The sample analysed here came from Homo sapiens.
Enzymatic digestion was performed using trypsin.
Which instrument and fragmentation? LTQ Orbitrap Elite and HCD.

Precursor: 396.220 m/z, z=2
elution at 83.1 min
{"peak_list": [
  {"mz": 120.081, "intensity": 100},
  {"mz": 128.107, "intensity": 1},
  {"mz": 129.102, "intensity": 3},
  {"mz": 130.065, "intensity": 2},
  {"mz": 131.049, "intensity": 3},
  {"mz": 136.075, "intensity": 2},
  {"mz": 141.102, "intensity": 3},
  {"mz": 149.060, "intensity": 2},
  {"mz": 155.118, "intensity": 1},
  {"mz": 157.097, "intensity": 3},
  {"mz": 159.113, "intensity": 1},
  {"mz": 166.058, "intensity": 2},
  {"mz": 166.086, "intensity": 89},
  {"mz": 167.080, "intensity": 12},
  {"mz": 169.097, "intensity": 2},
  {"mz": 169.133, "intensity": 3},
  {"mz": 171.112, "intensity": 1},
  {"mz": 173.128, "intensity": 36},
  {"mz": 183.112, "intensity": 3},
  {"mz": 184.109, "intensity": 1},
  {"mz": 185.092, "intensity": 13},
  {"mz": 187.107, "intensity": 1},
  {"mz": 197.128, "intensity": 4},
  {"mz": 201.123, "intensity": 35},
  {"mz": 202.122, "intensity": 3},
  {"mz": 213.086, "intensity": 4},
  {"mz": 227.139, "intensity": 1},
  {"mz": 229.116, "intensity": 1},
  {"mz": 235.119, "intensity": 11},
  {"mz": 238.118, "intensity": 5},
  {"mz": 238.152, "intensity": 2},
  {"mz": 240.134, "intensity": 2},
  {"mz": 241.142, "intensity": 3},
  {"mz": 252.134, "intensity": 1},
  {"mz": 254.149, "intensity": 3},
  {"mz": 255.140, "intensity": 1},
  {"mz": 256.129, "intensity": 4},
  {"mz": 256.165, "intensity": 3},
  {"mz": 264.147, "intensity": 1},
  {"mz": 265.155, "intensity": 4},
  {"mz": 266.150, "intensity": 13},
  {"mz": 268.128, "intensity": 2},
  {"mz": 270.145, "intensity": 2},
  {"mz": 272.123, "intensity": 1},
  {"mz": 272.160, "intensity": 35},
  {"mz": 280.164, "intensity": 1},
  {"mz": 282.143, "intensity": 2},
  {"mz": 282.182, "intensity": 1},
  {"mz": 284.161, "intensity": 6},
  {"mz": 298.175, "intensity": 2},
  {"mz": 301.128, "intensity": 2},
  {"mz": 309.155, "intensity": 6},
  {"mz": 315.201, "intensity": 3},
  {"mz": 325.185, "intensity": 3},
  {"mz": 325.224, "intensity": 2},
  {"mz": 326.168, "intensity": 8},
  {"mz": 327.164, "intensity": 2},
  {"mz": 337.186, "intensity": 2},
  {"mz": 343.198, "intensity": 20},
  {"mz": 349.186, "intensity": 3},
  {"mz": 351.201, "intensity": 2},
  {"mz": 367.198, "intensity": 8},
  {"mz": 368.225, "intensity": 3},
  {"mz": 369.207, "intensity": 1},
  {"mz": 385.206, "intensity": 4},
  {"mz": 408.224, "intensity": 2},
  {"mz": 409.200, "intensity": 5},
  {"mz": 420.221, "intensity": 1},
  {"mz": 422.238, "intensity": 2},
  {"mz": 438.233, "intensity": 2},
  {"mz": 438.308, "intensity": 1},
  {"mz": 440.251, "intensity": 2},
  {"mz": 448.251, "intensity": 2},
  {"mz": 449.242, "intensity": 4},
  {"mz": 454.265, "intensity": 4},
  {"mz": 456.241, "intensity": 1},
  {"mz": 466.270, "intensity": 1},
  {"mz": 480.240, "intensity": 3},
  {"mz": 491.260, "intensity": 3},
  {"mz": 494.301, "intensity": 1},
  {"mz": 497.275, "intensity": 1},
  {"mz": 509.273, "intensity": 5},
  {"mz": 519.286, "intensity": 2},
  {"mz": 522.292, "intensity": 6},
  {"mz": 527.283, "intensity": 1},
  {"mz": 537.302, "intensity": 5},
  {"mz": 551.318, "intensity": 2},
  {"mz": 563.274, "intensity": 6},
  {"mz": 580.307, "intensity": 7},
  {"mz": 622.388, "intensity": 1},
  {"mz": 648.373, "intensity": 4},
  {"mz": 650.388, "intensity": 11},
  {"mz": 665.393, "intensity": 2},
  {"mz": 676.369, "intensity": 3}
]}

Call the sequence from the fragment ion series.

Precursor neutral mass is 790.425 Da (m/z 396.220, charge state 2+).

y series from the C-terminal end, starting value H2O + H+ (19.018):
y1 166.086: +147.068 = F
y2 265.155: +99.069 = V
y4 449.242: +184.087 = a gap, perhaps P + S
Between the last y ion and the whole peptide (MH+): 342.19 = a gap, perhaps R + W

b series read N-terminus first; origin at a proton (1.007):
b2 201.123: +200.116 = a gap, perhaps L/I + S, or T + V
b3 272.160: +71.037 = A
b4 343.198: +71.038 = A
b5 440.251: +97.053 = P
b6 527.283: +87.032 = S
Remaining mass between the last b ion and MH+ - H2O: 246.14 = a gap, perhaps F + V

The steps fix (200.116 Da)AAPSVF, where a mass stands for residues that they leave open.

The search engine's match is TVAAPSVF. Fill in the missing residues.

TV accounts for the 200.116 gap (calc. 200.116).
Whole peptide: calculated 790.423 Da, measured 790.425.

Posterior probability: 0.98
Peak labels: y1 = 166.086; y2 = 265.155; y4 = 449.242; b2 = 201.123; b3 = 272.160; b4 = 343.198; b5 = 440.251; b6 = 527.283; b2-H2O = 183.112; b3-H2O = 254.149; b4-H2O = 325.185; b5-H2O = 422.238; b6-H2O = 509.273; a2 = 173.128; a4 = 315.201; int AP-CO = 141.102; int PS-CO = 157.097; int SV-CO = 159.113; int PS-H2O = 167.080; int AP = 169.097; int VA = 171.112; int PS = 185.092; int SV = 187.107; int APS-H2O = 238.118; int AAP = 240.134; int APS = 256.129; int PSV-H2O = 266.150; int PSV = 284.161; int AAPS = 327.164; immonium F = 120.081